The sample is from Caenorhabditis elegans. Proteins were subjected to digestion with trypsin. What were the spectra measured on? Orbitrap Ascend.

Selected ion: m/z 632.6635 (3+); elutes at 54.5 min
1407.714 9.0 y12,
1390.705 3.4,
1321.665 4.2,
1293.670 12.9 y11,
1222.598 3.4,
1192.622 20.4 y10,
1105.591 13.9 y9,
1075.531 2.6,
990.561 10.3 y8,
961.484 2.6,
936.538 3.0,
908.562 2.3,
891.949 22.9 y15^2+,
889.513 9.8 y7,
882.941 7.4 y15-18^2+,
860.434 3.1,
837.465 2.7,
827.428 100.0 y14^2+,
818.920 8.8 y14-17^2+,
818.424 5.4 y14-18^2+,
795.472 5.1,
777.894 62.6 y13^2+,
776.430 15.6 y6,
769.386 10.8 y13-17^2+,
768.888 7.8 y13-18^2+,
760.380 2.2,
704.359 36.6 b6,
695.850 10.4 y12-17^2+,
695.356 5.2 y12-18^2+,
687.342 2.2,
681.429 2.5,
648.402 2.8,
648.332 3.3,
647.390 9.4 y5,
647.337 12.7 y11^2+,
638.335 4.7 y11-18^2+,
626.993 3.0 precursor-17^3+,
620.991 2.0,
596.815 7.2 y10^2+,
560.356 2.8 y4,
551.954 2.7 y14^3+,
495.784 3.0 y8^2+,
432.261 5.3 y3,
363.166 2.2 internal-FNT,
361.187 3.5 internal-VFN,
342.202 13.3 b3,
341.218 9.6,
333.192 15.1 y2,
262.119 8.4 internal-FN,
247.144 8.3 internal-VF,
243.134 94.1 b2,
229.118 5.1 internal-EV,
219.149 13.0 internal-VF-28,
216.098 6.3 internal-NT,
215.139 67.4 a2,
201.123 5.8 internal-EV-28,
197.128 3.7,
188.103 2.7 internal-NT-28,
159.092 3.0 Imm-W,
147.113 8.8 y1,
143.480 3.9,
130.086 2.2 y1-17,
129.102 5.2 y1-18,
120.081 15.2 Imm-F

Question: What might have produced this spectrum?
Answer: LEVFNTSDTLESKVWK - near certain